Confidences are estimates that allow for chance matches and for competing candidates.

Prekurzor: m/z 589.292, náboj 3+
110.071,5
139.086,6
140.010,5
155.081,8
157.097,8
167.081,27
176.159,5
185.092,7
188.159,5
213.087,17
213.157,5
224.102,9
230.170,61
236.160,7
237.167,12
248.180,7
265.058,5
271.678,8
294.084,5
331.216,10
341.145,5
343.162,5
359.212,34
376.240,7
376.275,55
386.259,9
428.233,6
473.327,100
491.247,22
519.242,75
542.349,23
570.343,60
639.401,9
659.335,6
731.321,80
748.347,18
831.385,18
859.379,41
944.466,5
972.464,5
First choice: [+229.1629]-EC[+57.0215]PDQLGPS[+79.9663]PK[+229.1629] - almost certain, 99%
Molecular formula: C67[13C]8H123N16[15N]2O26PS
Intensity explained: 75%
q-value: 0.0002
Protein's organism: Homo sapiens
Measured neutral mass: 1764.854 Da
Order taken from the database: P3-D4, G7-S9
Fragment assignments:
155.08 → int(GP)
185.09 → int(PD-CO)
213.09 → int(PD)
230.17 → intact tag
237.17 → y2²⁺
265.06 → int(PS[+79.9663])
271.68 → y3-H3PO4²⁺
331.22 → a1
341.15 → int(PDQ)
359.21 → b1
376.28 → y1
473.33 → y2
491.25 → a2
519.24 → b2
542.35 → y3-H3PO4
639.40 → y4-H3PO4
731.32 → b4
831.39 → a5
859.38 → b5
944.47 → a6
972.46 → b6

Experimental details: Sample organism: Homo sapiens. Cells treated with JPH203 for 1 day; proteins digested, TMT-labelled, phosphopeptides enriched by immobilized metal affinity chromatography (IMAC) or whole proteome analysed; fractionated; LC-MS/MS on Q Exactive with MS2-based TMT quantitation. Sample conditions: strain: KKU-100; material: biliary tract cancer cells; extract: IMAC phosphopeptide enrichment. Peptides were produced with trypsin as the protease. Instrument: Q Exactive.